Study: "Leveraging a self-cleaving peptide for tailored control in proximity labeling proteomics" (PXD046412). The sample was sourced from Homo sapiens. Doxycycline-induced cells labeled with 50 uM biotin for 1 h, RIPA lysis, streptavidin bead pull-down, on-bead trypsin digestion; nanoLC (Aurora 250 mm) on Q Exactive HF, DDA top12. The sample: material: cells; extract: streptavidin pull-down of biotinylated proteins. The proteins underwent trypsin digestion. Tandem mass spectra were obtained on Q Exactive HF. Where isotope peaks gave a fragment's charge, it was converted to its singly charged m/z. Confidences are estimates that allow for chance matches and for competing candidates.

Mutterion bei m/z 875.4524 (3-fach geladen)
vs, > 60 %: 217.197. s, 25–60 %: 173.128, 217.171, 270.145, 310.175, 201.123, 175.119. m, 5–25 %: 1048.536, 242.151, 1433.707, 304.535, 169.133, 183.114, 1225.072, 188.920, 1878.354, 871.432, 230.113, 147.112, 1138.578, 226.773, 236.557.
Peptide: LSSLQEGSYLLSHAAEDSSLLIYK (90%)
Modifications: none
Intensity explained: 47%
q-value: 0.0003
Protein: Little elongation complex subunit 2 (ICE2, Q659A1)
Position in protein: 852-875
Neutral mass: 2623.335 Da
Stretches of unproven order: L1-S2, S3-Q5, E6-L11, S12-A14, A15-I22
Peaks accounted for:
ion	m/z
y1 +K	147.112
y2 +Y	310.175
y10	1138.578
y13 +SHA	1433.707
y19^2	1048.536
b2 +LS	201.123
b2-18	183.114
b3-18	270.145
a2	173.128
int LQ	242.151